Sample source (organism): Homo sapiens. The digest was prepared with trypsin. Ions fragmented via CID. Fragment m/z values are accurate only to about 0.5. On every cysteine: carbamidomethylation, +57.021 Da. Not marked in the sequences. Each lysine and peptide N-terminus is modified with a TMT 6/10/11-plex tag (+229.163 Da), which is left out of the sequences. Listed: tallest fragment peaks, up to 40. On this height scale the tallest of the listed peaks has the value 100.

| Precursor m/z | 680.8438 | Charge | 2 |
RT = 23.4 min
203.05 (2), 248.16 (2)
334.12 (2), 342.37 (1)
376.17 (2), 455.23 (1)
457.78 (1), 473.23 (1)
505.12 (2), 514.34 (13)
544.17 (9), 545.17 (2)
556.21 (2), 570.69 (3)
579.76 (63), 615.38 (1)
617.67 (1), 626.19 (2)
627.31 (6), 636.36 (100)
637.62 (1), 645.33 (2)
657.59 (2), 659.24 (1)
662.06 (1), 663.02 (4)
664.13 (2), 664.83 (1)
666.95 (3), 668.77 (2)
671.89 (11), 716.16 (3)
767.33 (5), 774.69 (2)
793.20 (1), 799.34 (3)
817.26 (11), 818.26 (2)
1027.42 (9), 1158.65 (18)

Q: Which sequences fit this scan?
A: {"GPDGCTPLMLA": "confident"}

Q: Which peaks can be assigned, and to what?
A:
  203.05 y2 +LA
  334.12 y3 +M
  544.17 y5 +PL
  716.16 b5
  817.26 b6 +T
  1027.42 b8 +PL
  1158.65 b9 +M
  627.31 y6-H2O
  799.34 b6-H2O
  671.89 precursor-H2O++
  545.17 y5 13C
  818.26 b6 13C

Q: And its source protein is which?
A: Neurogenic locus notch homolog protein 2 (NOTCH2, Q04721), residues 1825 to 1835.

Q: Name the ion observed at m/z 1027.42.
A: m/z 1027.42: b8, the first 8 residues (GPDGCTPL), charge 1+.

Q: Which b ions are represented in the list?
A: b5, b6, b8 and b9.

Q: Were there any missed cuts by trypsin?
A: No site was missed.